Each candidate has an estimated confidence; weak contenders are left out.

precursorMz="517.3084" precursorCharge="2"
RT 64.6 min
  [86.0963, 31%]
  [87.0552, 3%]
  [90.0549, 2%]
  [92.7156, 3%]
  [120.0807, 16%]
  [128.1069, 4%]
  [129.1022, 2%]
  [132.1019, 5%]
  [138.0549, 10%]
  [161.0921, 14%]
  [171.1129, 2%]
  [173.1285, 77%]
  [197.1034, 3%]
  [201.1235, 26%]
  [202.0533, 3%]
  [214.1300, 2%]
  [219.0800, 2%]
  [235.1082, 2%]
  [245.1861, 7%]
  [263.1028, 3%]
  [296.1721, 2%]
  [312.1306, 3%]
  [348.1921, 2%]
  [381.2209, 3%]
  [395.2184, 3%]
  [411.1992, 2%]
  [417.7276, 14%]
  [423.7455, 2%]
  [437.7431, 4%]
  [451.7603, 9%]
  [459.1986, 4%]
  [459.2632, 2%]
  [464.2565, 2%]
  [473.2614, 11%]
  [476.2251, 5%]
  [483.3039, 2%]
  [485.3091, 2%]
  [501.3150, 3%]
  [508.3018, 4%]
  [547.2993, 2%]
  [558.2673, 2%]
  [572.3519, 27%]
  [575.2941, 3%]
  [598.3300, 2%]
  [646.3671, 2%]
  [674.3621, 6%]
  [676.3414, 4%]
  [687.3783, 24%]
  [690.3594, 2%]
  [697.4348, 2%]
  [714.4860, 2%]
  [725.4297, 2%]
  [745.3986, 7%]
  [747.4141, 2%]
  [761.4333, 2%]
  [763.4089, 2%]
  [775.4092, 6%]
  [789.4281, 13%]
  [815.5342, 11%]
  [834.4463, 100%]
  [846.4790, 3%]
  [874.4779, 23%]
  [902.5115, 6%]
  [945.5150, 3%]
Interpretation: AM(+15.99)TLRTVLL (moderate); SMLTRSLLL (very weak)
Precursor neutral mass: 1032.602 Da
Interpreted peaks (top candidate):
  [86.0963, 31%] = immonium L/I
  [87.0552, 3%] = n/a
  [90.0549, 2%] = n/a
  [92.7156, 3%] = n/a
  [120.0807, 16%] = n/a
  [128.1069, 4%] = n/a
  [129.1022, 2%] = n/a
  [132.1019, 5%] = y1
  [138.0549, 10%] = n/a
  [161.0921, 14%] = n/a
  [171.1129, 2%] = n/a
  [173.1285, 77%] = n/a
  [197.1034, 3%] = n/a
  [201.1235, 26%] = n/a
  [202.0533, 3%] = n/a
  [214.1300, 2%] = n/a
  [219.0800, 2%] = b2
  [235.1082, 2%] = n/a
  [245.1861, 7%] = y2
  [263.1028, 3%] = n/a
  [296.1721, 2%] = n/a
  [312.1306, 3%] = n/a
  [348.1921, 2%] = n/a
  [381.2209, 3%] = n/a
  [395.2184, 3%] = b7++
  [411.1992, 2%] = n/a
  [417.7276, 14%] = n/a
  [423.7455, 2%] = n/a
  [437.7431, 4%] = n/a
  [451.7603, 9%] = b8++
  [459.1986, 4%] = n/a
  [459.2632, 2%] = n/a
  [464.2565, 2%] = n/a
  [473.2614, 11%] = n/a
  [476.2251, 5%] = n/a
  [483.3039, 2%] = n/a
  [485.3091, 2%] = parent-CH4SO++
  [501.3150, 3%] = n/a
  [508.3018, 4%] = parent-H2O++
  [547.2993, 2%] = n/a
  [558.2673, 2%] = n/a
  [572.3519, 27%] = n/a
  [575.2941, 3%] = n/a
  [598.3300, 2%] = n/a
  [646.3671, 2%] = n/a
  [674.3621, 6%] = n/a
  [676.3414, 4%] = n/a
  [687.3783, 24%] = n/a
  [690.3594, 2%] = b6
  [697.4348, 2%] = n/a
  [714.4860, 2%] = y6
  [725.4297, 2%] = b7-CH4SO
  [745.3986, 7%] = n/a
  [747.4141, 2%] = n/a
  [761.4333, 2%] = a7
  [763.4089, 2%] = n/a
  [775.4092, 6%] = n/a
  [789.4281, 13%] = b7
  [815.5342, 11%] = y7
  [834.4463, 100%] = n/a
  [846.4790, 3%] = n/a
  [874.4779, 23%] = n/a
  [902.5115, 6%] = b8
  [945.5150, 3%] = n/a

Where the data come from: Taxon: Homo sapiens. The sample: run type: fraction series; strain: SK-N-MC expressing HLA-A*02:01; material: cells; health: Ewing sarcoma; treatment: interferon gamma; dose: 100 IU/mL; time: 24 h; extract: HLA class I peptides (bb7.2 immunoprecipitation); fraction: 9. The workflow contained no protease digestion step. Spectra from Orbitrap Fusion, fragmentation method HCD.